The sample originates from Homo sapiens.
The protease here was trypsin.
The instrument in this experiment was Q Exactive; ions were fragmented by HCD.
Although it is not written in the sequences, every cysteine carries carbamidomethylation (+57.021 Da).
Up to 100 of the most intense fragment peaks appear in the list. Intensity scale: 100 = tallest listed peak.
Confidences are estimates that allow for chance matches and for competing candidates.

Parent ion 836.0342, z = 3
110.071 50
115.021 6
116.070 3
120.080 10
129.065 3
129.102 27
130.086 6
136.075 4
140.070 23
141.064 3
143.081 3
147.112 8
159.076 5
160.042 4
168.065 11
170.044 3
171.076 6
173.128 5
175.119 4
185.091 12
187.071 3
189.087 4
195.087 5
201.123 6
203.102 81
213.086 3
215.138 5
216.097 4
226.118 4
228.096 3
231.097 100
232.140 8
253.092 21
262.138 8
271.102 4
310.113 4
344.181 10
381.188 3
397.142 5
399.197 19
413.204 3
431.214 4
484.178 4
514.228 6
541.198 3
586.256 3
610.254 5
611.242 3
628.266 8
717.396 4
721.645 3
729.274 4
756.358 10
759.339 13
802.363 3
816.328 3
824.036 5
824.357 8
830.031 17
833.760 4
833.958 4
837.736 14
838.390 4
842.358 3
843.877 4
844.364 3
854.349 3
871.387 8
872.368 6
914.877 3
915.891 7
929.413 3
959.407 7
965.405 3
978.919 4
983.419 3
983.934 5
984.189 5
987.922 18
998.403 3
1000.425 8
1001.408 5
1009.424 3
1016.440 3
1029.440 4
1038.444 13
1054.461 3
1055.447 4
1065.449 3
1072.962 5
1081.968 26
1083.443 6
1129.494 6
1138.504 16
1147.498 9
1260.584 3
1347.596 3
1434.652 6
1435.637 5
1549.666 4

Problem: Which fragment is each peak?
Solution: 147.112 y1 +K, 262.138 y2 +D, 399.197 y3 +H, 514.228 y4 +D, 628.266 y5 +N, 756.358 y6 +K, 871.387 y7 +D, 1000.425 y8 +E, 1147.498 y9 +F, 1260.584 y10 +L, 1347.596 y11 +S, 1434.652 y12 +S, 1549.666 y13 +D, 843.877 y14^2 +H, 872.368 y15^2 +G, 915.891 y16^2 +S, 959.407 y17^2 +S, 987.922 y18^2 +G, 1038.444 y19^2 +T, 1081.968 y20^2 +S, 721.645 y20^3, 1138.504 y21^2 +L, 759.339 y21^3, 231.097 b2 +TE, 344.181 b3 +L, 431.214 b4 +S, 1054.461 b20^2, 129.102 y1-H2O, 130.086 y1-NH3, 381.188 y3-H2O, 610.254 y5-H2O, 611.242 y5-NH3, 854.349 y7-NH3, 983.419 y8-NH3, 1129.494 y9-H2O, 978.919 y18-H2O^2, 1029.440 y19-H2O^2, 1072.962 y20-H2O^2, 213.086 b2-H2O, 413.204 b4-H2O, 802.363 b9-H2O, 203.102 a2, 830.031 prec-H2O^3, 141.064 int TG-H2O, 159.076 int TG, 171.076 int ST-H2O, 173.128 int LS-CO, 189.087 int ST, 195.087 int GH, 201.123 int LS, 253.092 int HD, 310.113 int GHD, 397.142 int SGHD, 110.071 imm H, 120.080 imm F

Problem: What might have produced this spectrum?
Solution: {"TELSTGSSGHDSSLFEDKNDHDK": "99%"}